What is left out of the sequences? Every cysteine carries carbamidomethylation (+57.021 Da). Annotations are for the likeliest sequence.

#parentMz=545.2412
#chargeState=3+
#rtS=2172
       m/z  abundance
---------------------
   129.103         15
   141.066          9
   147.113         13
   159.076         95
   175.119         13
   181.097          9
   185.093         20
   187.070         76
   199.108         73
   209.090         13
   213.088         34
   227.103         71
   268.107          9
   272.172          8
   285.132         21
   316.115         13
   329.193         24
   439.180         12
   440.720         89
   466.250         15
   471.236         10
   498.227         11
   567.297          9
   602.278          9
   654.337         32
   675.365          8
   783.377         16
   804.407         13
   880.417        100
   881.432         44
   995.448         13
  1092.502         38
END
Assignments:
  159.076 a2
  175.119 y1
  185.093 PD-28 internal
  187.070 b2
  199.108 EP-28 internal
  209.090 EP-18 internal
  213.088 PD internal
  227.103 EP internal
  272.172 y2
  316.115 b3
  329.193 y3
  439.180 PEPD internal
  440.720 y8^2+
  466.250 y4
  498.227 y9^2+
  567.297 y5
  602.278 y11-18^2+
  654.337 y6
  783.377 y7
  880.417 y8
  995.448 y9
  1092.502 y10
Assignment: DAEPEPDPESTHGPR (prob. 0.99)
Modified residues: none; Calculated mass: 1632.7016 Da; Share of listed intensity explained: 84%; Bonds covered: 12 of 14; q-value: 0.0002; Protein: CKLF-like MARVEL transmembrane domain containing 3 (Cmtm3, A0A8I5ZUD6); Taxon: Rattus norvegicus; Precursor neutral mass: 1632.702 Da

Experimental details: Material from Rattus norvegicus was analysed. Sample details: material: neonatal cardiomyocyte and sympathetic neuron co-culture cells; treatment: co-culture with sympathetic stellate neurons. For digestion, trypsin was used. The experiment used Q Exactive as its mass spectrometer.